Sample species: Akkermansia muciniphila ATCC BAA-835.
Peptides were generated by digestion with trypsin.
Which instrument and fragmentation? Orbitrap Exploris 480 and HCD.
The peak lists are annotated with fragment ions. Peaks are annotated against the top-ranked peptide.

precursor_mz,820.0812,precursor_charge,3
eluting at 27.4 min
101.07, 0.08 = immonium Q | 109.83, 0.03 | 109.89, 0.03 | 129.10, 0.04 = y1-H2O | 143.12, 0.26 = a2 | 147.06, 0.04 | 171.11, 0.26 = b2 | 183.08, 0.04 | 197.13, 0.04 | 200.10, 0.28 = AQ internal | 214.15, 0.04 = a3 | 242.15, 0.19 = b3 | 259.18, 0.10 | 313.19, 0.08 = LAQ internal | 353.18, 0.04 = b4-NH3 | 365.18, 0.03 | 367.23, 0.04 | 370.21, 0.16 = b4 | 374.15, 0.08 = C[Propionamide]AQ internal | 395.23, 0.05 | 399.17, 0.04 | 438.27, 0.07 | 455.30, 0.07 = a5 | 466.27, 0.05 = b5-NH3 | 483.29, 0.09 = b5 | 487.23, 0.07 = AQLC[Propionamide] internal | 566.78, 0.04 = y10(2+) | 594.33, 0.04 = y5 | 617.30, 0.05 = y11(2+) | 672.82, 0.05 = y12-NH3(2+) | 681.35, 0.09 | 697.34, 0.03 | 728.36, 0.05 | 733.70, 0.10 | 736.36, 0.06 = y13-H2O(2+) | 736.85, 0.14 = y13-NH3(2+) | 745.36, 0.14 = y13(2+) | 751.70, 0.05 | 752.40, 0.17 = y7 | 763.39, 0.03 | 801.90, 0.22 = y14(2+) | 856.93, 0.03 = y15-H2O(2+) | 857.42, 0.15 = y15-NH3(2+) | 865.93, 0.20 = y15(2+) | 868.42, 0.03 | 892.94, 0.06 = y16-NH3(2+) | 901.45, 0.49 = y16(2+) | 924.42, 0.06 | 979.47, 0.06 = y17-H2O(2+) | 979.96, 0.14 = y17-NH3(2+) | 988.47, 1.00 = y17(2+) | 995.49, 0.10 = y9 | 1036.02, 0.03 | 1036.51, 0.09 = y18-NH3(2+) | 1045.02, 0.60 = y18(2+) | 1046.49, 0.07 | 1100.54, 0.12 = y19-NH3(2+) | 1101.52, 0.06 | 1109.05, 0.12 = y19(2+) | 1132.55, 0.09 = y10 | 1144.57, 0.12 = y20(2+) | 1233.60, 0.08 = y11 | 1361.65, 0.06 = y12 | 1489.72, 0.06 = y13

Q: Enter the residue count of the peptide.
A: 22 residues in total.

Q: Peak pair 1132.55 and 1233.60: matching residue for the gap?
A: Observed difference: 101.05. Matching residue: threonine (T). Residue mass: 101.05.

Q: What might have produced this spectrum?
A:
  GLAQLC[Propionamide]AQIQQTHQDASGSFRK (confidence 0.90)

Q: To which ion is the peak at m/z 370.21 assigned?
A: You are looking at b4 at m/z 370.21, which corresponds to the first 4 residues (GLAQ), charge 1+.